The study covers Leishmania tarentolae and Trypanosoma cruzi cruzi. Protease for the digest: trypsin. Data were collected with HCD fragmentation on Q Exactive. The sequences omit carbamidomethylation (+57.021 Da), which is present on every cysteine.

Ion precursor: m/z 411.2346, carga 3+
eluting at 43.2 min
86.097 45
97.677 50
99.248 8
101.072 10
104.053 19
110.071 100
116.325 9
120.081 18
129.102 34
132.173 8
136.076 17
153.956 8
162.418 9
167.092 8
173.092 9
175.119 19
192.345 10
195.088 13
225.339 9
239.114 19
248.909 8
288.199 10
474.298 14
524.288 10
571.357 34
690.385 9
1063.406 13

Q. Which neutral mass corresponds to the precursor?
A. 1230.682 Da [(m/z − 1.00728) × 3].

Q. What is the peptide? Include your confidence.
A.
  THLTAHPSVLR | very strong

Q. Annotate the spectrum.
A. 110.071 is immonium H, 86.097 is immonium L/I, 571.357 is y5, 239.114 is b2, 175.119 is y1, 474.298 is y4, 524.288 is b5, 288.199 is y2, 173.092 is int(TA)

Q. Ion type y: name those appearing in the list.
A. y1, y2, y4 and y5.

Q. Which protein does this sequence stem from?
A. Uncharacterized protein (LtaPh_1811700, A0A640KEG6, Leishmania tarentolae), residues 94 to 104.

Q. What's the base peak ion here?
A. For m/z 110.071, the assignment is immonium H: the immonium ion of histidine.